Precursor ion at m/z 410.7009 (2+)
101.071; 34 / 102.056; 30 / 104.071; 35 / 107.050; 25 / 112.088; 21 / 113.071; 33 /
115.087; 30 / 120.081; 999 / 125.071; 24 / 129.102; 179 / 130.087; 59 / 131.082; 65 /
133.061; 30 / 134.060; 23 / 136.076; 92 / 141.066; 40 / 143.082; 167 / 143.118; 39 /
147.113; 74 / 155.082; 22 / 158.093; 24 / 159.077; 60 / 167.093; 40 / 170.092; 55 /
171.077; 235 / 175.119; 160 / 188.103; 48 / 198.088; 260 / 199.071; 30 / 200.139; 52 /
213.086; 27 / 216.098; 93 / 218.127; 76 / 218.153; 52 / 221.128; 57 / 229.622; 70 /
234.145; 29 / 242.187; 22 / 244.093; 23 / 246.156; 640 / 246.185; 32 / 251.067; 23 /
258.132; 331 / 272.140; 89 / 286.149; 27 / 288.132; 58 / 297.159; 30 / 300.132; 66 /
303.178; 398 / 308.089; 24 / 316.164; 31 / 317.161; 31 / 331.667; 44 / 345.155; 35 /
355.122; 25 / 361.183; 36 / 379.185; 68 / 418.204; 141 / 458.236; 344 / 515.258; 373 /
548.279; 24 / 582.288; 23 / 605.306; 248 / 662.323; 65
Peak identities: imm. R-NH3 = 112.088, imm. F = 120.081, y1-NH3 = 158.093, y1 = 175.119, a2 = 188.103, b2-H2O = 198.088, internal PD = 213.086, b2 = 216.098, y4++ = 229.622, y2 = 246.156, b3-H2O = 345.155, y3 = 361.183, y4 = 458.236, y5 = 605.306
Best hit: [Carbamidomethyl]-GTFPDAR
Match confidence: unlikely
Alternatives: GTFPD[Carbamidomethyl]AR [unlikely]
The peaks do not settle the modification site.
Observed mass: 819.387 Da

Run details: Derived from Homo sapiens. Conditions of this sample: material: CD4+ T helper cells (TH0 culture); treatment: UV crosslinking; extract: oligo-dT RNA interactome capture eluate, RNase treated. The enzyme used for digestion was trypsin. Acquisition: HCD on Q Exactive HF.